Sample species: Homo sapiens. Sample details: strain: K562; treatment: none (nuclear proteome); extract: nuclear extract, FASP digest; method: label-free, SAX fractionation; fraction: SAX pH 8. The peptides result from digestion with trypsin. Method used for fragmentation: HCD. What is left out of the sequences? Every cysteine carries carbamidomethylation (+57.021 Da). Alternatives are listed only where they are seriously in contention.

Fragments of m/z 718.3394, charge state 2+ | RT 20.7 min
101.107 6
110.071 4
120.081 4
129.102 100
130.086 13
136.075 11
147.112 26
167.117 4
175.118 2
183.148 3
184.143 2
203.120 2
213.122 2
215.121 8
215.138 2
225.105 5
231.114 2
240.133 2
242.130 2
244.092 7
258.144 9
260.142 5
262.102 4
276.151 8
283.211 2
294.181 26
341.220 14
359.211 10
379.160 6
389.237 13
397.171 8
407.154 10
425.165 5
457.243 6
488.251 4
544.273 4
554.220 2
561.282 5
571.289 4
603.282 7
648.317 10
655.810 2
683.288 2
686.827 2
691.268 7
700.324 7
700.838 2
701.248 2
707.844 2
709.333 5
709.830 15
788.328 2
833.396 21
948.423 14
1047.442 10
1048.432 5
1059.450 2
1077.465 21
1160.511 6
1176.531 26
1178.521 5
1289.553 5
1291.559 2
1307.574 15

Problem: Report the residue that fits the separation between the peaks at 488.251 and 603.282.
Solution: Subtraction gives 115.031, which matches the residue mass of aspartate (D) (115.027).

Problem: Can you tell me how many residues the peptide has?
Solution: Length: 13 residues.

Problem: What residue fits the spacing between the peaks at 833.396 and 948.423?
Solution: Gap: 115.027 | Match: aspartate (D) | Residue mass: 115.027

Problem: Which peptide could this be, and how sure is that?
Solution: KMVEDGQSGDLEK
Match confidence: firm
Other contenders: none

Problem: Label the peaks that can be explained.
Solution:
  101.11 a1
  129.10 y1-H2O
  130.09 y1-NH3
  147.11 y1
  203.12 int(MV-CO)
  231.11 int(MV)
  242.13 b2-H2O
  258.14 y2-H2O
  260.14 b2
  276.15 y2
  359.21 b3
  389.24 y3
  488.25 b4
  561.28 y5
  603.28 b5
  648.32 y6
  709.33 prec-H2O++
  709.83 prec-NH3++
  833.40 y8
  948.42 y9
  1047.44 b10
  1059.45 y10-H2O
  1077.47 y10
  1160.51 b11
  1176.53 y11
  1289.55 b12
  1307.57 y12

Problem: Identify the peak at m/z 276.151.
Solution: That peak, m/z 276.151, is y2: the last 2 residues (EK), charge 1+.

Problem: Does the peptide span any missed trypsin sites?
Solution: The sequence shows 1: after K1.